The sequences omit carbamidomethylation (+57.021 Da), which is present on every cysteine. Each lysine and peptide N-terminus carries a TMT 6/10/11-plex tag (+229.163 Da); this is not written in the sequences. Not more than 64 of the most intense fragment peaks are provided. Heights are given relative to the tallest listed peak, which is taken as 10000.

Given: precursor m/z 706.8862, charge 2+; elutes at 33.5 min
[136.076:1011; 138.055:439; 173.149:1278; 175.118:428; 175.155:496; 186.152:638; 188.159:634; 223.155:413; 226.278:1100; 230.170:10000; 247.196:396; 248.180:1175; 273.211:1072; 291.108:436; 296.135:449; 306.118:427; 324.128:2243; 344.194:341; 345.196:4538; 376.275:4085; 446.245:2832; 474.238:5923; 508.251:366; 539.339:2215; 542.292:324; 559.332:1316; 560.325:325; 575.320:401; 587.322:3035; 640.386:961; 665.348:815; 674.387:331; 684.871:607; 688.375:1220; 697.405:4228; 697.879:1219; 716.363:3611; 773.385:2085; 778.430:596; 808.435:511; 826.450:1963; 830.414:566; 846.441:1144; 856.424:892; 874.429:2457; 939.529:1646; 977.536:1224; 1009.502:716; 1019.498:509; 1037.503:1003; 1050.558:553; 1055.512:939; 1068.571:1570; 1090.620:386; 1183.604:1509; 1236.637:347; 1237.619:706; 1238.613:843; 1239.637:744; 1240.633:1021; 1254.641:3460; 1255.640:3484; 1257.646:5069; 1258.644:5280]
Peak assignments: 376.275 [y_1], 539.339 [y_2], 640.386 [y_3], 697.405 [y_4], 826.450 [y_5], 939.529 [y_6], 1068.571 [y_7], 345.196 [b_1], 474.238 [b_2], 587.322 [b_3], 716.363 [b_4], 773.385 [b_5], 874.429 [b_6], 1037.503 [b_7], 808.435 [y_5-H2O], 1050.558 [y_7-H2O], 856.424 [b_6-H2O], 446.245 [a_2], 559.332 [a_3], 846.441 [a_6], 1009.502 [a_7], 697.879 [precursor-H2O^2+], 136.076 [immonium Y], 230.170 [whole tag]
Leading candidate: DELEGTYK
How sure: 99%
Not ruled out: n/a
Elemental formula: C57[13C]8H103N11[15N]2O21 | Calculated mass: 1411.7601 Da | Precursor mass error: -1.6 ppm | Share of listed intensity explained: 58% | Backbone bonds with an ion: 7 of 7 | Measured neutral mass: 1411.758 Da | Order not fixed by the main ion series: none

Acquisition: This sample is of Homo sapiens origin. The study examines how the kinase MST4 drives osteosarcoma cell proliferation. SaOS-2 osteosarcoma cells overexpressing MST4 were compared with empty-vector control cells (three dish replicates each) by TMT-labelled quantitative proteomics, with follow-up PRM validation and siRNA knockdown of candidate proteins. Sample conditions: strain: SaOS-2; material: osteosarcoma cells; tmt mix: MST4 overexpression and empty vector control, three replicates each. Digestion of the proteins employed trypsin. The mass spectrometer used was Orbitrap Fusion, with HCD as the fragmentation method.